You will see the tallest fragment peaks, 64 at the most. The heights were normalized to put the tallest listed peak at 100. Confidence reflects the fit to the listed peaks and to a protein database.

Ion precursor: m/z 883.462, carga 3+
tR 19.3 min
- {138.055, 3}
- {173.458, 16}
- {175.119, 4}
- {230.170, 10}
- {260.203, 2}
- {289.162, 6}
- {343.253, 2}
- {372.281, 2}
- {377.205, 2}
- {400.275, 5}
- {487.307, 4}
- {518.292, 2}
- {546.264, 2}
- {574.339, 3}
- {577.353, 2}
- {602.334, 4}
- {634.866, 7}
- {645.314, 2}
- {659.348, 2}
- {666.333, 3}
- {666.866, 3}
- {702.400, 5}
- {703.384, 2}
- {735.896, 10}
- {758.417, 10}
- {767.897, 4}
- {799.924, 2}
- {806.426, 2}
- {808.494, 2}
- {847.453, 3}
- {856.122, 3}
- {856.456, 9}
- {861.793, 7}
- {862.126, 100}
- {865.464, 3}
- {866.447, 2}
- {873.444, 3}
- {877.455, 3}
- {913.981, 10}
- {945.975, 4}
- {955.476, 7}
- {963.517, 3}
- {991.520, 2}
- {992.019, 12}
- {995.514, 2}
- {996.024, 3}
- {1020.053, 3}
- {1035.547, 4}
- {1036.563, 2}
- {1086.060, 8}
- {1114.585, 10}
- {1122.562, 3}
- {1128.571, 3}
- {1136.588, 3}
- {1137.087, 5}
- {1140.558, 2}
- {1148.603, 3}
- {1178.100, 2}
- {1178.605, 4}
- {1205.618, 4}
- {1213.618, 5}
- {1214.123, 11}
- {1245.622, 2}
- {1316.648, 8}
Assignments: 175.119 [y1 +R], 289.162 [y2 +N], 546.264 [y4 +QE], 659.348 [y5 +I], 758.417 [y6 +V], 873.444 [y7 +D], 1114.585 [y9 +QL], 1316.648 [y11 +SD], 992.019 [y15++], 1035.547 [y16++ +S], 1086.060 [y17++ +T], 1136.588 [y18++ +T], 377.205 [b1 +(+229.16)-M(+15.99)], 666.333 [b4 +TTS], 666.866 [b8++], 767.897 [b10++ +SD], 945.975 [b13++ +QLD], 995.514 [b14++ +V], 602.334 [b4-CH4SO], 862.126 [parent-CH4SO+++], 877.455 [parent-H2O+++], 230.170 [whole tag], 996.024 [b14++ M+1], 1137.087 [y18++ M+1]
Likeliest peptide: (+229.16)-M(+15.99)TTSPPK(+229.16)DSDQLDVIQENR, 0.99
Chemical formula: C105[13C]8H188N28[15N]2O40S
Calculated mass: 2647.3529 Da
Intensity explained: 57%
Backbone bonds with an ion: 12 of 18
Taxon: Homo sapiens
Observed mass: 2647.364 Da

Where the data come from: The sample is from Homo sapiens. The sample: material: sperm from semen; clinical group: normal. The digestion used trypsin. Spectra were recorded on Orbitrap Fusion using HCD fragmentation.